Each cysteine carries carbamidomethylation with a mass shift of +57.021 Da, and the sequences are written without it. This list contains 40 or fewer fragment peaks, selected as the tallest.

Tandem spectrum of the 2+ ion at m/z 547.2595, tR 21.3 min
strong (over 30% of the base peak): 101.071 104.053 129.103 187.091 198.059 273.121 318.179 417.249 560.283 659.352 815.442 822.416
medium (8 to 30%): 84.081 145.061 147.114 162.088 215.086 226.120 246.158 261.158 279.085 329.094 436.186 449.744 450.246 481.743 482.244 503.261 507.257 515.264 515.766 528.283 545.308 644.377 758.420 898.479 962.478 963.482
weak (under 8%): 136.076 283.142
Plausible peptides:
- MM[Oxidation]GNVQVGNK (98%)
Modified residues: oxidation on M2 | Elemental formula: C43H76N14O15S2 | Monoisotopic mass: 1092.5056 Da | Precursor error: -1.1 ppm
Marked peaks:
* 815.442 = y8
* 104.053 = M immonium
* 318.179 = y3
* 129.103 = y1-H2O
* 417.249 = y4
* 101.071 = Q immonium
* 279.085 = b2
* 215.086 = b2-CH4SO
* 545.308 = y5
* 644.377 = y6
* 515.264 = precursor-CH4SO 2+
* 147.114 = y1
* 962.478 = y9
* 261.158 = y2
* 450.246 = y9-CH4SO 2+ 13C
* 898.479 = y9-CH4SO
* 449.744 = y9-CH4SO 2+
* 482.244 = y9 2+ 13C
* 528.283 = y5-NH3
* 758.420 = y7
* 481.743 = y9 2+
* 84.081 = K-NH3 immonium

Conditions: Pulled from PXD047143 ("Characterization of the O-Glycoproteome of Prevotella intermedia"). The specimen is from Prevotella intermedia ATCC 25611 = DSM 20706. The sample: strain: ATCC 25611. The proteins were cleaved with trypsin. Instrument of acquisition: Orbitrap Fusion Lumos.